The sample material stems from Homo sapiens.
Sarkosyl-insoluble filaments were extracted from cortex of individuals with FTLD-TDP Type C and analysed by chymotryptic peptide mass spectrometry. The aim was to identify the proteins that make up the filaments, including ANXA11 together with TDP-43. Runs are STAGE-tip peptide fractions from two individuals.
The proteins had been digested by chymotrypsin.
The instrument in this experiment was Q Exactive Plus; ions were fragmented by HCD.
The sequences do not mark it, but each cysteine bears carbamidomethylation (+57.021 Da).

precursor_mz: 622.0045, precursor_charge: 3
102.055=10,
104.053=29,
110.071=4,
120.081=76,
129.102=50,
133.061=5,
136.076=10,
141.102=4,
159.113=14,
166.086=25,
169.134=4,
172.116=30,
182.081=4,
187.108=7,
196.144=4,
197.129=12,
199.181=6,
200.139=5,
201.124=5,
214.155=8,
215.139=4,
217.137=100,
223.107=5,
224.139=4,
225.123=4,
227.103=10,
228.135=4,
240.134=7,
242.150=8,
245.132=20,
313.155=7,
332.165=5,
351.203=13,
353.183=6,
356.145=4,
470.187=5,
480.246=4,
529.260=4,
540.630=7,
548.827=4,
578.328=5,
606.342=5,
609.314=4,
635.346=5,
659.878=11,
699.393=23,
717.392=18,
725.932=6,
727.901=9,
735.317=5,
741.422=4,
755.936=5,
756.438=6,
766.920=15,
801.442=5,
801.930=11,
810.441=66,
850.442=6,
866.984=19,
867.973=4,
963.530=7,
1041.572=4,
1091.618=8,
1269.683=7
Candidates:
#1 MLSVDNLKLRDVEKGF | very strong, 99%
Modifications: none; Matched intensity: 63%; Backbone bonds with an ion: 12 of 15; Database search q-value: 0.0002; Protein match: Dynamin-1 (DNM1, Q05193); Position in protein: 564-579
What each peak is:
- 102.06: immonium E
- 104.05: immonium M
- 120.08: immonium F
- 159.11: int(SV-CO)
- 166.09: y1
- 187.11: int(SV)
- 200.14: int(NL-CO)
- 201.12: int(LS)
- 217.14: a2
- 223.11: y2
- 228.14: int(NL)
- 245.13: b2
- 332.17: b3
- 351.20: y3
- 480.25: y4
- 540.63: y14³⁺
- 578.33: y15³⁺
- 659.88: y11²⁺
- 717.39: y12²⁺
- 766.92: y13²⁺
- 801.44: y14-H2O²⁺
- 801.93: y14-NH3²⁺
- 810.44: y14²⁺
- 850.44: y7
- 866.98: y15²⁺
- 963.53: y8
- 1091.62: y9